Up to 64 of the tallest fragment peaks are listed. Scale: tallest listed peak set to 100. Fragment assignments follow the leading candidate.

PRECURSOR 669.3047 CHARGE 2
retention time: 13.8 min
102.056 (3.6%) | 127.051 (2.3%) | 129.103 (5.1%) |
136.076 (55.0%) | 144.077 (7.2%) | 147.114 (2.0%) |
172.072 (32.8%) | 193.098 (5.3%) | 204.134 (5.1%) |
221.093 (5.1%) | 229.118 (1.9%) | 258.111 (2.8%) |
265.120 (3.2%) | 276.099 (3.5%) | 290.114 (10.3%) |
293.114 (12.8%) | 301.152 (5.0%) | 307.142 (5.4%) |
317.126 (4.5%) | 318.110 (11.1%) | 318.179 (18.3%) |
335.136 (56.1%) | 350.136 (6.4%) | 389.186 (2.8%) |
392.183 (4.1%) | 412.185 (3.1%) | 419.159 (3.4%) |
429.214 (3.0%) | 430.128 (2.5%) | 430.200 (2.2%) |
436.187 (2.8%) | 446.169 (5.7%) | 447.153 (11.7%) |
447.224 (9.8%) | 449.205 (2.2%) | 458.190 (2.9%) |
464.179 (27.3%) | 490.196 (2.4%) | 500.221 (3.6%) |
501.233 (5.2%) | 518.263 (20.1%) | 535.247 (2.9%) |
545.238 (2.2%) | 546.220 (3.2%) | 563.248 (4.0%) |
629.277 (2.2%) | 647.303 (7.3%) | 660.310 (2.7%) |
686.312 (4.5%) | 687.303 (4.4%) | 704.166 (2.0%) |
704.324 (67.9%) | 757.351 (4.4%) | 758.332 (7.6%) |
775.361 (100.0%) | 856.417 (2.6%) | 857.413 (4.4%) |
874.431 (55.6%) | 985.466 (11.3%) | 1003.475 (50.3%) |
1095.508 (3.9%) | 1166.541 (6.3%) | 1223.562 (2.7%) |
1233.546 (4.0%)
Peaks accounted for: 147.114 is y1 +K, 204.134 is y2 +G, 318.179 is y3 +N, 447.224 is y4 +E, 518.263 is y5 +A, 647.303 is y6 +E, 704.324 is y7 +G, 775.361 is y8 +A, 874.431 is y9 +V, 1003.475 is y10 +E, 1166.541 is y11 +Y, 1223.562 is y12 +G, 172.072 is b2 +NG, 335.136 is b3 +Y, 464.179 is b4 +E, 563.248 is b5 +V, 129.103 is y1-H2O, 301.152 is y3-NH3, 429.214 is y4-H2O, 501.233 is y5-NH3, 686.312 is y7-H2O, 687.303 is y7-NH3, 757.351 is y8-H2O, 758.332 is y8-NH3, 856.417 is y9-H2O, 985.466 is y10-H2O, 317.126 is b3-H2O, 318.110 is b3-NH3, 446.169 is b4-H2O, 447.153 is b4-NH3, 545.238 is b5-H2O, 546.220 is b5-NH3, 144.077 is a2, 307.142 is a3, 436.187 is a4, 193.098 is internal GY-CO, 221.093 is internal GY, 229.118 is internal EV, 258.111 is internal AGE, 265.120 is internal YE-CO, 293.114 is internal YE, 350.136 is internal GYE, 392.183 is internal YEV, 449.205 is internal GYEV, 102.056 is E immonium, 136.076 is Y immonium
Assignment: NGYEVAGEAENGK (confidence 0.99)
Molecular formula: C55H84N16O23; Monoisotopic mass: 1336.5895 Da; Error: +4.0 ppm; Measured neutral mass: 1336.595 Da

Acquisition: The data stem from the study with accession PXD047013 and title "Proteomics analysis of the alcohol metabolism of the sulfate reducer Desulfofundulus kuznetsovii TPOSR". Sample: Desulfofundulus sp. TPOSR. Conditions of this sample: strain: TPOSR (DSM 110707); genome: GCF_011393055.1; material: cells; treatment: lactate (20 mM) as electron donor; time: mid-exponential phase. The digest was prepared with trypsin. Tandem mass spectra were obtained on Orbitrap Exploris 480 by means of HCD fragmentation.